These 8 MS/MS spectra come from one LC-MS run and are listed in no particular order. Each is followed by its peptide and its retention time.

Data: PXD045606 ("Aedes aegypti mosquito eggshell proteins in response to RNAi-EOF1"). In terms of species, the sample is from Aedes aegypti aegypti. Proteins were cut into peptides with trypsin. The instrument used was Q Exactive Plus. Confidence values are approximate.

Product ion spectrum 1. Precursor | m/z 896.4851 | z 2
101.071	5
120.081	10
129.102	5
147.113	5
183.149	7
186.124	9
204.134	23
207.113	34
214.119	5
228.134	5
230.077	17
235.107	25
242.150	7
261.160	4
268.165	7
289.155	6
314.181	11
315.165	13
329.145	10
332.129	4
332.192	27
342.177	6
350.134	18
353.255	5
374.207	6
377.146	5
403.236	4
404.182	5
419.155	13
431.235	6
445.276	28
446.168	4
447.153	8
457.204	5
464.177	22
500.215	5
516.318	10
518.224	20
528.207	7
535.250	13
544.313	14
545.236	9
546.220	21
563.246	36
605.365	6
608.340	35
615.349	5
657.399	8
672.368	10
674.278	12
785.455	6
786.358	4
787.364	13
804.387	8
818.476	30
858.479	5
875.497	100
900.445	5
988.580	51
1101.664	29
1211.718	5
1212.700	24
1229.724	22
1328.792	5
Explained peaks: y1 +K = 147.11 | y2 +G = 204.13 | y3 +Q = 332.19 | y4 +L = 445.28 | y5 +Y = 608.34 | y7 +PI = 818.48 | y8 +G = 875.50 | y9 +L = 988.58 | y10 +L = 1101.66 | y11 +Q = 1229.72 | y12 +V = 1328.79 | b2 +SF = 235.11 | b3 +D = 350.13 | b4 +N = 464.18 | b5 +V = 563.25 | b7 +QL = 804.39 | y1-18 = 129.10 | y2-18 = 186.12 | y3-18 = 314.18 | y3-17 = 315.17 | y8-17 = 858.48 | y11-17 = 1212.70 | b4-18 = 446.17 | b4-17 = 447.15 | b5-18 = 545.24 | b5-17 = 546.22 | b6-17 = 674.28 | b7-17 = 787.36 | b8-17 = 900.45 | a2 = 207.11 | a5 = 535.25 | internal-NV = 214.12 | internal-VQ = 228.13 | internal-DN = 230.08 | internal-QL = 242.15 | internal-LGP = 268.17 | internal-DNV = 329.15 | internal-NVQ = 342.18 | internal-PIY = 374.21 | internal-FDN = 377.15 | internal-DNVQ = 457.20 | internal-PIYLQ = 615.35 | internal-PIYLQG = 672.37 | Imm-Q = 101.07 | Imm-F = 120.08
Best match: SFDNVQLLGPIYLQGK (confident, 99%)
Recorded at 140.2 min

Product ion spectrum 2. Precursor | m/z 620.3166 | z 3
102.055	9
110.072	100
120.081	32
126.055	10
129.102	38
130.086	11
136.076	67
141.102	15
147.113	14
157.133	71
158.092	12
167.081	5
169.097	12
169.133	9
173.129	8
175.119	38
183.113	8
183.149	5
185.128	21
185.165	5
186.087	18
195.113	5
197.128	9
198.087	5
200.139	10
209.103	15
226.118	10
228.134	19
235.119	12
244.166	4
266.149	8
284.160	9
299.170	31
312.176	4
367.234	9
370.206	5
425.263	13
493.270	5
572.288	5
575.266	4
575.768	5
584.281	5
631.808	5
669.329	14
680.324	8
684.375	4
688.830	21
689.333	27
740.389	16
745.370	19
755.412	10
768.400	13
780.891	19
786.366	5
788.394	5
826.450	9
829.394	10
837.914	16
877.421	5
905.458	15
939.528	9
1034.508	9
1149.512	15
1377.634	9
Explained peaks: y1 +R = 175.12 | y2 +H = 312.18 | y3 +L = 425.26 | y5 +ED = 669.33 | y6 +V = 768.40 | y7 +H = 905.46 | y8 +E = 1034.51 | y9 +D = 1149.51 | y9(2+) = 575.27 | y10(2+) +L = 631.81 | y11(2+) +N = 688.83 | y12(2+) +L = 745.37 | y13(2+) +A = 780.89 | y14(2+) +N = 837.91 | b2 +AL = 185.13 | b3 +N = 299.17 | b4 +A = 370.21 | y1-17 = 158.09 | y11-17(2+) = 680.32 | y14-17(2+) = 829.39 | a2 = 157.13 | internal-NA = 186.09 | internal-LN-28 = 200.14 | internal-LN = 228.13 | Imm-E = 102.06 | Imm-H = 110.07 | y9(2+) M+1 = 575.77 | y11(2+) M+1 = 689.33
Best match: ALNALNLDEHVEDLHR (confident, 99%)
Recorded at 92.0 min

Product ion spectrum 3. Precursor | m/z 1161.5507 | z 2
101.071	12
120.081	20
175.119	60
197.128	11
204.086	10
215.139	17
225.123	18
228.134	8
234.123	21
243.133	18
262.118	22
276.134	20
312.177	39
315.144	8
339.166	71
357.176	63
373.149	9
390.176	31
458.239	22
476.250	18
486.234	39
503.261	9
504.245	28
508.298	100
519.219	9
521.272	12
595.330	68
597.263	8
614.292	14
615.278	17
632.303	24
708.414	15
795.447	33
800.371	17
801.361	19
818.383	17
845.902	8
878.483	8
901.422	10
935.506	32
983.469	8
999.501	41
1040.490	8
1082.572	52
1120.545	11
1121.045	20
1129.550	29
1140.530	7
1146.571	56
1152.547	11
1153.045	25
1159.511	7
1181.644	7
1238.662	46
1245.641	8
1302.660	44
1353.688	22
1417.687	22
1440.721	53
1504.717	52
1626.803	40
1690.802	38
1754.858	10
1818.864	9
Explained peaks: y1 +R = 175.12 | y2 +H = 312.18 | y4 +PV = 508.30 | y5 +S = 595.33 | y6 +L = 708.41 | y7 +S = 795.45 | y9 +GM[Oxidation] = 999.50 | y10 +F = 1146.57 | y11 +V = 1245.64 | y12 +G = 1302.66 | y13 +D = 1417.69 | y14 +S = 1504.72 | y15 +W = 1690.80 | y15(2+) = 845.90 | y16 +Q = 1818.86 | y17(2+) +F = 983.47 | y18(2+) +N = 1040.49 | b2 +EL = 243.13 | b3 +N = 357.18 | b4 +F = 504.25 | b5 +Q = 632.30 | b6 +W = 818.38 | y8-64 = 878.48 | y9-64 = 935.51 | y10-64 = 1082.57 | y10-17 = 1129.55 | y11-64 = 1181.64 | y12-64 = 1238.66 | y13-64 = 1353.69 | y14-64 = 1440.72 | y15-64 = 1626.80 | y16-64 = 1754.86 | y16-17(2+) = 901.42 | b2-18 = 225.12 | b3-18 = 339.17 | b4-18 = 486.23 | b5-18 = 614.29 | b5-17 = 615.28 | b6-18 = 800.37 | b6-17 = 801.36 | b10-17 = 1159.51 | a2 = 215.14 | a4 = 476.25 | precursor-18(2+) = 1152.55 | precursor-17(2+) = 1153.05 | internal-PV = 197.13 | internal-LN = 228.13 | internal-NF-28 = 234.12 | internal-NF = 262.12 | internal-FQ = 276.13 | internal-QW = 315.14 | internal-NFQ = 390.18 | internal-LNFQ = 503.26 | Imm-Q = 101.07 | Imm-F = 120.08
Best match: ELNFQWSDGVFGM[Oxidation]SLSPVHR (confident, 99%)
Recorded at 139.8 min

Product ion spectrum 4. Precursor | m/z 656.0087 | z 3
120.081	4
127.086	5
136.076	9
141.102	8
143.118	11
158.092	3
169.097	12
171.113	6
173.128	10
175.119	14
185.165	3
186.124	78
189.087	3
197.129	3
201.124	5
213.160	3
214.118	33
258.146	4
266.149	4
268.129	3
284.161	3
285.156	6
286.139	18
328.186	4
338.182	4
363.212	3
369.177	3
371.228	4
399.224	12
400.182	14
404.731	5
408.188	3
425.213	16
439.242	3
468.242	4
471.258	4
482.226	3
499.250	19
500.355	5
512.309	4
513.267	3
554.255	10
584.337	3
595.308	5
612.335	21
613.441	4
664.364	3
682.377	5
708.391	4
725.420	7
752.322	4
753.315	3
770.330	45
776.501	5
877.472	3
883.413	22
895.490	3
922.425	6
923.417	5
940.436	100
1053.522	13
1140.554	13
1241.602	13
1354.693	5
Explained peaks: y1 +R = 175.12 | y2 +Y = 338.18 | y3 +S = 425.21 | y4 +E = 554.26 | y6 +DT = 770.33 | y7 +L = 883.41 | y8 +G = 940.44 | y9 +I = 1053.52 | y10 +S = 1140.55 | y11 +T = 1241.60 | y12 +L = 1354.69 | b2 +NV = 214.12 | b3 +A = 285.16 | b4 +D = 400.18 | b5 +V = 499.25 | b6 +I = 612.34 | b7 +L = 725.42 | y1-17 = 158.09 | y3-17 = 408.19 | y6-18 = 752.32 | y8-18 = 922.43 | y8-17 = 923.42 | b3-17 = 268.13 | b5-17 = 482.23 | b6-17 = 595.31 | b7-17 = 708.39 | b9-18 = 895.49 | a2 = 186.12 | a5 = 471.26 | a6 = 584.34 | internal-VA-28 = 143.12 | internal-VA = 171.11 | internal-SI-28 = 173.13 | internal-VI-28 = 185.17 | internal-TS = 189.09 | internal-SI = 201.12 | internal-VI = 213.16 | internal-SIG = 258.15 | internal-VAD = 286.14 | internal-DVI = 328.19 | internal-SIGL = 371.23 | internal-ADVI = 399.22 | Imm-Y = 136.08
Best match: NVADVILTSIGLDTESYR (confident, 99%)
Recorded at 143.3 min

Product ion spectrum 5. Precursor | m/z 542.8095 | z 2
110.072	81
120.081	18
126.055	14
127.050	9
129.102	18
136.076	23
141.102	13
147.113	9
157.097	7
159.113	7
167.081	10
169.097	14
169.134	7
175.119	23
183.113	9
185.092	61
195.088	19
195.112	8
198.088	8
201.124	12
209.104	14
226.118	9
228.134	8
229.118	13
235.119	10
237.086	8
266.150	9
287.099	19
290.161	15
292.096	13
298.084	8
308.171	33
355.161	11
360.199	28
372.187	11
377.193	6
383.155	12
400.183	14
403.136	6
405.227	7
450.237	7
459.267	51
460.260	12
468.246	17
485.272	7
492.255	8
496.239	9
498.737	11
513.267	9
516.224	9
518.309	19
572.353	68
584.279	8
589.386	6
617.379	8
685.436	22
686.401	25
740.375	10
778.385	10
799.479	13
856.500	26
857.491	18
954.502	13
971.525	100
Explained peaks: y1 +R = 175.12 | y3 +AN = 360.20 | y4 +V = 459.27 | y5 +L = 572.35 | y6 +L = 685.44 | y7 +N = 799.48 | y8 +G = 856.50 | y9 +D = 971.53 | b2 +ID = 229.12 | b4 +GN = 400.18 | b5 +L = 513.27 | y9-17 = 954.50 | b4-17 = 383.16 | b5-17 = 496.24 | a2 = 201.12 | a4 = 372.19 | a5 = 485.27 | internal-DGN = 287.10
Best match: IDGNLLVANR (confident, 99%)
Recorded at 79.2 min

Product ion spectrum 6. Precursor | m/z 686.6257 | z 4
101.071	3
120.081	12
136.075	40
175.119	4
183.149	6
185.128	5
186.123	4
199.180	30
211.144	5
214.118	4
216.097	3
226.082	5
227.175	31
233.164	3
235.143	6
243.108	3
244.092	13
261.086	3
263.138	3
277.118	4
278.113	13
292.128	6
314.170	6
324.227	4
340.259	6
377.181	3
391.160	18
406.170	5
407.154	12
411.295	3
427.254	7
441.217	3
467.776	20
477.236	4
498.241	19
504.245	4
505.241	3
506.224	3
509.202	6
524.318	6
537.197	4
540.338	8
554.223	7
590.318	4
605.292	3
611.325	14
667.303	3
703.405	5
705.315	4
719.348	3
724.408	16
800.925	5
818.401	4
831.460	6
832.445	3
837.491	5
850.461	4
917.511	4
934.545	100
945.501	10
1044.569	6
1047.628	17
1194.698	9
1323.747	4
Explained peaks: y1 +R = 175.12 | y3 +HE = 441.22 | y4 +G = 498.24 | y5 +L = 611.33 | y6 +L = 724.41 | y7 +I = 837.49 | y8 +P = 934.55 | y8(2+) = 467.78 | y9 +L = 1047.63 | y9(2+) = 524.32 | y10 +F = 1194.70 | y11 +E = 1323.75 | y13(2+) +YN = 800.93 | y14(2+) +V = 850.46 | b2 +IL = 227.18 | b3 +I = 340.26 | b4 +A = 411.30 | b5 +E = 540.34 | b6 +Y = 703.41 | b7 +Q = 831.46 | b8 +N = 945.50 | b9 +V = 1044.57 | y8-17 = 917.51 | a2 = 199.18 | internal-LP-28 = 183.15 | internal-IA = 185.13 | internal-NV-28 = 186.12 | internal-LP = 211.14 | internal-NV = 214.12 | internal-NE-28 = 216.10 | internal-NE-18 = 226.08 | internal-VY-28 = 235.14 | internal-QN = 243.11 | internal-NE = 244.09 | internal-VY = 263.14 | internal-EF = 277.12 | internal-YN = 278.11 | internal-YQ = 292.13 | internal-IAE = 314.17 | internal-LPI = 324.23 | internal-VYN = 377.18 | internal-NEF = 391.16 | internal-YQN = 406.17 | internal-YNE = 407.15 | internal-LIAE = 427.25 | internal-IAEY = 477.24 | internal-NEFL = 504.25 | internal-YQNV = 505.24 | internal-VYNE = 506.22 | internal-YNEF = 554.22 | Imm-Q = 101.07 | Imm-F = 120.08 | Imm-Y = 136.08
Best match: ILIAEYQNVVYNEFLPILLGHER (confident, 99%)
Recorded at 143.3 min

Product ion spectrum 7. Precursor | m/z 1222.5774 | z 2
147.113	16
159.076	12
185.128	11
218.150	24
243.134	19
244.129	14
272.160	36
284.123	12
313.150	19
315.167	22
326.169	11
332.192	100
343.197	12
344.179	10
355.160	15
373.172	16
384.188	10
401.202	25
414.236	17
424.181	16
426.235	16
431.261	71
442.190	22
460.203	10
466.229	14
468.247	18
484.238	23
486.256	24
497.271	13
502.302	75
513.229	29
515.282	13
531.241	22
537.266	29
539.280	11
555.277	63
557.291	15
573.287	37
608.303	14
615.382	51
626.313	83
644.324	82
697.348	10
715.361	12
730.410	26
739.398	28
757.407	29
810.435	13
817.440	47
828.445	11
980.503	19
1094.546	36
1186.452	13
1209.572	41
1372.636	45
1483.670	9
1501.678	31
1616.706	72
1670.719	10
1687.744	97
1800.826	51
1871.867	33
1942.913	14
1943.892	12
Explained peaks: y1 +K = 147.11 | y2 +A = 218.15 | y3 +N = 332.19 | y4 +V = 431.26 | y5 +A = 502.30 | y6 +L = 615.38 | y7 +D = 730.41 | y8 +S = 817.44 | y9 +Y = 980.50 | y10 +N = 1094.55 | y11 +D = 1209.57 | y12 +Y = 1372.64 | y13 +E = 1501.68 | y14 +D = 1616.71 | y15 +A = 1687.74 | y16 +L = 1800.83 | y17 +A = 1871.87 | y18 +A = 1942.91 | b2 +SA = 159.08 | b3 +I = 272.16 | b4 +E = 401.20 | b6 +TA = 573.29 | b7 +A = 644.32 | b8 +L = 757.41 | b9 +A = 828.45 | y3-17 = 315.17 | y4-17 = 414.24 | y13-18 = 1483.67 | y15-17 = 1670.72 | b5-18 = 484.24 | b6-18 = 555.28 | b7-18 = 626.31 | b8-18 = 739.40 | b9-18 = 810.44 | internal-AI = 185.13 | internal-IE = 243.13 | internal-TAA = 244.13 | internal-IET-18 = 326.17 | internal-IET = 344.18 | internal-ETAA = 373.17
Best match: SAIETAALADEYDNYSDLAVNAK (confident, 99%)
Recorded at 137.1 min

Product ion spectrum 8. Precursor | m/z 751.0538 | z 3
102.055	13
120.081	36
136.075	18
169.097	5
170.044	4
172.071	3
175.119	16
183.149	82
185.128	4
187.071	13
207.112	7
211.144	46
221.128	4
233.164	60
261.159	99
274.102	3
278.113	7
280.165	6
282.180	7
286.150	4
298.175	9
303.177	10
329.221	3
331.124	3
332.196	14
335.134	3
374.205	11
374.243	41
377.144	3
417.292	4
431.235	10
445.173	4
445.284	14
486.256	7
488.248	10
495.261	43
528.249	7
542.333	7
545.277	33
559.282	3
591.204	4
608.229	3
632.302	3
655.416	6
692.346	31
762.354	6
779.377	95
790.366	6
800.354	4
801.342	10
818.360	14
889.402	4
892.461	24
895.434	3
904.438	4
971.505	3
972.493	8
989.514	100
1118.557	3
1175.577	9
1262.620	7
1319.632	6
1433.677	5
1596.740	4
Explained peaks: y1 +R = 175.12 | y2 +Q = 303.18 | y3 +Q = 431.24 | y4 +N = 545.28 | y5 +F = 692.35 | y6 +S = 779.38 | y7 +L = 892.46 | y8 +P = 989.51 | y8(2+) = 495.26 | y9 +E = 1118.56 | y10 +G = 1175.58 | y12 +GS = 1319.63 | y13 +N = 1433.68 | y14 +Y = 1596.74 | b2 +IF = 261.16 | b3 +L = 374.24 | b4 +A = 445.28 | b5 +P = 542.33 | b6 +I = 655.42 | y2-17 = 286.15 | y4-17 = 528.25 | y6-17 = 762.35 | y8-18 = 971.51 | y8-17 = 972.49 | y8-18(2+) = 486.26 | y14-17(2+) = 790.37 | y16-17(2+) = 895.43 | a2 = 233.16 | internal-AP = 169.10 | internal-NG = 172.07 | internal-PI-28 = 183.15 | internal-LA = 185.13 | internal-GE = 187.07 | internal-PI = 211.14 | internal-SGE = 274.10 | internal-YN = 278.11 | internal-PLS-18 = 280.17 | internal-LAP = 282.18 | internal-PLS = 298.18 | internal-GSGE = 331.12 | internal-FLA = 332.20 | internal-YNG = 335.13 | internal-PIY = 374.21 | internal-PIYN = 488.25 | internal-PLSFN = 559.28 | internal-PIYNGS = 632.30 | Imm-E = 102.06 | Imm-F = 120.08 | Imm-Y = 136.08
Best match: IFLAPIYNGSGEPLSFNQQR (confident, 99%)
Recorded at 140.1 min